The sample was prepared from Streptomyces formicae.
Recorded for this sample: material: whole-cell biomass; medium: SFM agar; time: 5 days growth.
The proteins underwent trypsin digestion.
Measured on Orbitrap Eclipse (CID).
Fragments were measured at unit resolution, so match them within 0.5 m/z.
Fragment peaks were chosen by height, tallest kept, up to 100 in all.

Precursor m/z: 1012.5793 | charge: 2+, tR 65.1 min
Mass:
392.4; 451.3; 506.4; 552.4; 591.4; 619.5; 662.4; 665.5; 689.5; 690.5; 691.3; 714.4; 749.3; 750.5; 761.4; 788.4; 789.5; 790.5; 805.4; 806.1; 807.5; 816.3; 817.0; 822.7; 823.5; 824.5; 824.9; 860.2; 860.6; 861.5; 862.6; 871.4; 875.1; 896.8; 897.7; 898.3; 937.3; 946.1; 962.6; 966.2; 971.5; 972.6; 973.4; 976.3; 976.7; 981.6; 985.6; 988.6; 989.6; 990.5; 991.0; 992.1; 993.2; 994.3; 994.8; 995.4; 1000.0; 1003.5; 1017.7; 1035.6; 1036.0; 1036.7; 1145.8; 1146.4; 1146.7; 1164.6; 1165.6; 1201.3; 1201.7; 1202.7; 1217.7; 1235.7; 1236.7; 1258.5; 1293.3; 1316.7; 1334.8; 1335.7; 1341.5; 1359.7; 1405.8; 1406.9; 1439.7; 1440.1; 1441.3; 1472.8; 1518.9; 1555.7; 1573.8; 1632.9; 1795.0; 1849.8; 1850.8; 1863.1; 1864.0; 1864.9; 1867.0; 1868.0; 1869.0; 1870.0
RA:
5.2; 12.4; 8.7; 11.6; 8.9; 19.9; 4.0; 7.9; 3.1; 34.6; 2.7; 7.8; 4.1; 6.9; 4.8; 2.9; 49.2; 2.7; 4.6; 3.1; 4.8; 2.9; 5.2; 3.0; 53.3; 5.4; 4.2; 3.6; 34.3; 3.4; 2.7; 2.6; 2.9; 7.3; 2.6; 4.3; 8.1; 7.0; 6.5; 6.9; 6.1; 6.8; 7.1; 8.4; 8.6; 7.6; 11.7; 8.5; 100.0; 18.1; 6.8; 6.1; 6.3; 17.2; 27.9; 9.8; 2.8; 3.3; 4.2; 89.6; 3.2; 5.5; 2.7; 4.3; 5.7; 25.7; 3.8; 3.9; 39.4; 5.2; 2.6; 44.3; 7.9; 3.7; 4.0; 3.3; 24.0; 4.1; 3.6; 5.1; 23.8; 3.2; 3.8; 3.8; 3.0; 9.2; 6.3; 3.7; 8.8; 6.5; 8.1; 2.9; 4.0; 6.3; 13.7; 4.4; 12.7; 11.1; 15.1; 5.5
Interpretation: (tmtpro)-SNIAVAEPDGTLTK(tmtpro), very high, 99%
Formula: C76[13C]14H152N18[15N]4O29
Mass error: -0.3 ppm
Bonds covered: 12 of 13
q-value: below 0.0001
From protein: 1-phosphofructokinase (KY5_3405c, A0A291QAB2)
Position in protein: 89-102
Species: Streptomyces formicae
Order not shown by the fragments: P8-D9
Peak labels:
b1: 392.4
y1: 451.3
b2: 506.4
y2: 552.4
a3: 591.4
b3: 619.5
a4: 662.4
y3: 665.5
b4: 690.5
b4 iso1: 691.3
a5: 761.4
b5: 789.5
b5 iso1: 790.5
y13 2+: 817.0
y5: 823.5
y5 iso1: 824.5
b6: 860.6
b6 iso1: 861.5
b7-H2O: 971.5
b7-NH3: 972.6
b7: 989.6
b7 iso1: 990.5
y7: 1035.6
y8-H2O: 1146.7
y8: 1164.6
y8 iso1: 1165.6
b9: 1201.7
b9 iso1: 1202.7
y9-H2O: 1217.7
y9: 1235.7
y9 iso1: 1236.7
b10: 1258.5
y10-H2O: 1316.7
y10: 1334.8
y10 iso1: 1335.7
b11: 1359.7
y11: 1405.8
y11 iso1: 1406.9
b12: 1472.8
y12: 1518.9
b13: 1573.8
y13: 1632.9